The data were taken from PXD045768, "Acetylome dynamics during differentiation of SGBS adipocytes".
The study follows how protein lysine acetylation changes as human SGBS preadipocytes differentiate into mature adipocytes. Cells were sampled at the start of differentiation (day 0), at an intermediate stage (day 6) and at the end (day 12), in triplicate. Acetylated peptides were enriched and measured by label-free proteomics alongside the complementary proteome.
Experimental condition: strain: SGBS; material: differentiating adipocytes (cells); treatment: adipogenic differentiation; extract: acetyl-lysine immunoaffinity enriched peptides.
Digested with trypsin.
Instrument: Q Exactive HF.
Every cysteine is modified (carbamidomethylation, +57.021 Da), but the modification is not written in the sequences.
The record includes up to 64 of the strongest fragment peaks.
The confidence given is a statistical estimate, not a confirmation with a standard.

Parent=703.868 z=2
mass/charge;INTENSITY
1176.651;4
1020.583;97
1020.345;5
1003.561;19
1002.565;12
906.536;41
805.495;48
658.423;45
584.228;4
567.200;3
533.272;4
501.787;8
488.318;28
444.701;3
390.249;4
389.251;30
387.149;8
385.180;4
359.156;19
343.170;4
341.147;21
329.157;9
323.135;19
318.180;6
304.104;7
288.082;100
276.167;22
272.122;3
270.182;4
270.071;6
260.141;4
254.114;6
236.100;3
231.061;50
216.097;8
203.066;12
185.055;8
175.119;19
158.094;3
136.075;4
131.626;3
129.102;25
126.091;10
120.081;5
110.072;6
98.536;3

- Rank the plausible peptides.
  DDGVNTFK[Acetyl]VLTR
Conf.: 99%
Not ruled out: none

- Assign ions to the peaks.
  b3: 288.082
y8: 1020.583
b2: 231.061
y6: 805.495
y5: 658.423
y7: 906.536
y3: 389.251
y4: 488.318
y2: 276.167
a4: 359.156
y8-NH3: 1003.561
y1: 175.119
y8-H2O: 1002.565
a2: 203.066
imm K(ac)-NH3: 126.091
y8-H2O(2+): 501.787
int NT: 216.097
b4: 387.149
b3-H2O: 270.071
int FK[Acetyl]: 318.180
imm F: 120.081
int NTFK[Acetyl]: 533.272
b6-H2O: 584.228
int K[Acetyl]V: 270.182
int DGV: 272.122
y1-NH3: 158.094

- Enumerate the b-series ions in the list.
  b2, b3 and b4.

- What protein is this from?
  T-complex protein 1 subunit theta (CCT8, P50990), residues 393 to 404.

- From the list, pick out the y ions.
  y1, y2, y3, y4, y5, y6, y7 and y8.